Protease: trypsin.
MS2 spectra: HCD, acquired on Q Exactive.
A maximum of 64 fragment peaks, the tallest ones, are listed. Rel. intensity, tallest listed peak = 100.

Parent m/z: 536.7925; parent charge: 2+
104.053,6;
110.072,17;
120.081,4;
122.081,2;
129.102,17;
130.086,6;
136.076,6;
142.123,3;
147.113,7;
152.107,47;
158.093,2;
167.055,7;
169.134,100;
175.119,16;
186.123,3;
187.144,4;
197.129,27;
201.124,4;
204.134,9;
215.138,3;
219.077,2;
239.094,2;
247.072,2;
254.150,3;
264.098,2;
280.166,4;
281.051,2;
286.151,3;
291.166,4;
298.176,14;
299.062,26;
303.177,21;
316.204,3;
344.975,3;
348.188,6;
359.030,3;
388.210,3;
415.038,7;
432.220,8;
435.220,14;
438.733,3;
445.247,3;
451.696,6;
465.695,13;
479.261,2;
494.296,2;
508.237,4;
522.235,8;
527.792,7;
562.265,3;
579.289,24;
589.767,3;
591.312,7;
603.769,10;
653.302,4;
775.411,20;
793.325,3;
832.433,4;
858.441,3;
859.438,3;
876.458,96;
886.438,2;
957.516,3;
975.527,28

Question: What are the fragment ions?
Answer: 169.134: a2 | 876.458: y6 | 975.527: y7 | 197.129: b2 | 579.289: y4 | 303.177: y2 | 775.411: y5 | 175.119: y1 | 298.176: b3 | 432.220: y3 | 527.792: p-18^2 | 280.166: b3-18 | 201.124: int VT | 120.081: Imm-F | 445.247: int TK(+68.03)F | 957.516: y7-18 | 286.151: y2-17 | 859.438: y6-17 | 858.441: y6-18 | 562.265: y4-17 | 388.210: y5^2 | 438.733: y6^2 | 158.093: y1-17 | 479.261: y7-18^2 | 494.296: b4

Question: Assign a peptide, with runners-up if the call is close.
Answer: {"PVTK(+68.03)FEQR": "90%"}